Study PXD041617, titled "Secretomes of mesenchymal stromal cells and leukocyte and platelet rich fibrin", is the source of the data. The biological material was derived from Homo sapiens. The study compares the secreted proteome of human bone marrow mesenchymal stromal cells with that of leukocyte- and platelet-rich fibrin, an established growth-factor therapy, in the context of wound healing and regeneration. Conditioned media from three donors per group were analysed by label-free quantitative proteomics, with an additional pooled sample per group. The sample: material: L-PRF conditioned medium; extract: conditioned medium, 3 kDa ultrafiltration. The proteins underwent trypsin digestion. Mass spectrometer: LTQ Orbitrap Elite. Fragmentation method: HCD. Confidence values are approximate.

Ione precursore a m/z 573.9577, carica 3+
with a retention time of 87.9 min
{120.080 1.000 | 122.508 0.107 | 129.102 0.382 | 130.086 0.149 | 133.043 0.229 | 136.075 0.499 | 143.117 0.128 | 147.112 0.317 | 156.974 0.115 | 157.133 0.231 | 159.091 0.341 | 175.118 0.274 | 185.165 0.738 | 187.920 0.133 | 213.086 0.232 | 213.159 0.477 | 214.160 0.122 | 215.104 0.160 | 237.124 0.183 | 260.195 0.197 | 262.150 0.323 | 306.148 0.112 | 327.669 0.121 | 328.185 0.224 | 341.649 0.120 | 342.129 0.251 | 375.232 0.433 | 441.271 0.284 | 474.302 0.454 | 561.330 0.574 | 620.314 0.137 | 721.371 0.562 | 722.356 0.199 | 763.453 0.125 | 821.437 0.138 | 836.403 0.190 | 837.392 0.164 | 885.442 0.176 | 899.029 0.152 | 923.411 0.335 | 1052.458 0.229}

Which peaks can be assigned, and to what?
y1 at 175.12, y2 at 262.15, y3 at 375.23, y4 at 474.30, y5 at 561.33, y6 at 721.37, y7 at 836.40, y8 at 923.41, y9 at 1052.46, b2 at 213.16, b4 at 441.27, a2 at 185.17, internal-DV at 215.10, internal-VLD at 328.19, imm. C(cam) at 133.04

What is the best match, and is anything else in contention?
LVLDVQESDC(+57.02)SVLSR
Chance of being right: 99%

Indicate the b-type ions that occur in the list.
b2 and b4.